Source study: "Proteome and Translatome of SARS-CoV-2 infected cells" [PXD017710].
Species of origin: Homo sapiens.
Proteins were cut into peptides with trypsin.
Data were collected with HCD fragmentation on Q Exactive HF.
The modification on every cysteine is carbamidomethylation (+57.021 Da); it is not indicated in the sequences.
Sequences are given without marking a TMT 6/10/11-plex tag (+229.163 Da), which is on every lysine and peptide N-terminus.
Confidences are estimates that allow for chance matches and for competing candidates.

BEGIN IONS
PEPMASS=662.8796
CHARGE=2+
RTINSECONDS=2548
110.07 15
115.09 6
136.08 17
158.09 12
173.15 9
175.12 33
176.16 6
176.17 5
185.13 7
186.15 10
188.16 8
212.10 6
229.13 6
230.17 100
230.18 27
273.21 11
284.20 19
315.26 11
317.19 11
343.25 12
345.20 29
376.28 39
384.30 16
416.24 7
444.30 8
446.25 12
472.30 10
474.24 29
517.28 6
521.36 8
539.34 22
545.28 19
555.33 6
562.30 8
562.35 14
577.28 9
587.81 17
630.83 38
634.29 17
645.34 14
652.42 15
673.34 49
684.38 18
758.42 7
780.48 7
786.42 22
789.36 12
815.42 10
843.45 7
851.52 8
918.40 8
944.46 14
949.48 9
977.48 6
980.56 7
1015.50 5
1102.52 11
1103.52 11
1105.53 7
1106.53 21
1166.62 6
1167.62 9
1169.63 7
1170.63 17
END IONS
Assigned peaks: 136.08 (Y immonium) | 230.17 (whole tag) | 345.20 (b1) | 376.28 (y1) | 446.25 (a2) | 474.24 (b2) | 517.28 (a3) | 539.34 (y2) | 545.28 (b3) | 645.34 (a4) | 652.42 (y3) | 673.34 (b4) | 758.42 (a5) | 780.48 (y4) | 786.42 (b5) | 851.52 (y5) | 949.48 (b6) | 980.56 (y6)
Proposed sequence: DEAQLYK [almost certain]
Modified residues: only the fixed ones | Chemical formula: C54[13C]8H99N11[15N]2O18 | Calculated mass: 1323.7440 Da | Intensity explained: 43% | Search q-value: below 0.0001 | Source protein: Exocyst complex component 3 (EXOC3, O60645) | Position in protein: 467-473 | Residues whose order the peaks leave open: none